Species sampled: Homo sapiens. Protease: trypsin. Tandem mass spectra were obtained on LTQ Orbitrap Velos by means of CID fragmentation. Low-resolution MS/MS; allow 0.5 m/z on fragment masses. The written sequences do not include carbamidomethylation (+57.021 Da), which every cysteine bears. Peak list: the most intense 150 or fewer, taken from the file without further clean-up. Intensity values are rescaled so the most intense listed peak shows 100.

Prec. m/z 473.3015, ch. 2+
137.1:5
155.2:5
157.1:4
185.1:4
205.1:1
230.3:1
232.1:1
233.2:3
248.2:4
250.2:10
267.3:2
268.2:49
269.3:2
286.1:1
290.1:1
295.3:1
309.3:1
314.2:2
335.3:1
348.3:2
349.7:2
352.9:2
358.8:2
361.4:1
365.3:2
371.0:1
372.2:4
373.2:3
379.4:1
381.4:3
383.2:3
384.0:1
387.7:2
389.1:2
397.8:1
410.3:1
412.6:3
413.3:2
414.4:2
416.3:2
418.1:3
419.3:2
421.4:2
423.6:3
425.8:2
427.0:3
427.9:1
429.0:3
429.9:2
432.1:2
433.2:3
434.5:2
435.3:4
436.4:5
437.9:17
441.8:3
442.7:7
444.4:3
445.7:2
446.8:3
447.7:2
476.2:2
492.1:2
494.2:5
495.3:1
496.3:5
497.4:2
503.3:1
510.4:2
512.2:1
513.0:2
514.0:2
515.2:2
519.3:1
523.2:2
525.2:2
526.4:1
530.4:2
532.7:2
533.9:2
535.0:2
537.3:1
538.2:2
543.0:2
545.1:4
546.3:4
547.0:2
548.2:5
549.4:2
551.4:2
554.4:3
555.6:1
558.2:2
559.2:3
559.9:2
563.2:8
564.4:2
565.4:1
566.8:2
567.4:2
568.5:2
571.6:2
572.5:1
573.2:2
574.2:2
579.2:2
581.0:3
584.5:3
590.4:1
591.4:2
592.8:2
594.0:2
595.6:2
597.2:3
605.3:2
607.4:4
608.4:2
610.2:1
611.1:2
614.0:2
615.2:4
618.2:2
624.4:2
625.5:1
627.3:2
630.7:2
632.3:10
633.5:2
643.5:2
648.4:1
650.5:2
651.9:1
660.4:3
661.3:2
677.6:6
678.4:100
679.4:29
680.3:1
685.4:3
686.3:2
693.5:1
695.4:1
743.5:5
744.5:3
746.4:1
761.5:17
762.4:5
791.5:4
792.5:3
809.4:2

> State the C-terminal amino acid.
Lysine (K).

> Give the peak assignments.
| m/z | ion |
|---|---|
| 155.2 | y1 |
| 268.2 | y2 |
| 383.2 | y3 |
| 496.3 | y4 |
| 632.3 | y5 |
| 761.5 | y6 |
| 437.9 | y7++ |
| 185.1 | b2 |
| 314.2 | b3 |
| 563.2 | b5 |
| 678.4 | b6 |
| 791.5 | b7 |
| 137.1 | y1-H2O |
| 250.2 | y2-H2O |
| 743.5 | y6-H2O |
| 433.2 | b4-NH3 |
| 546.3 | b5-NH3 |
| 660.4 | b6-H2O |
| 497.4 | y4 M+1 |
| 564.4 | b5 M+1 |
| 633.5 | y5 M+1 |
| 679.4 | b6 M+1 |
| 762.4 | y6 M+1 |

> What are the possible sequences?
1) ALEK(+8)IDLK(+8) 0.99

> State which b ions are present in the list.
b2, b3, b5, b6 and b7.

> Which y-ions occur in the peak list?
y1, y2, y3, y4, y5, y6 and y7.

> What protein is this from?
Large ribosomal subunit protein uL3 (RPL3, P39023), residues 359 to 366.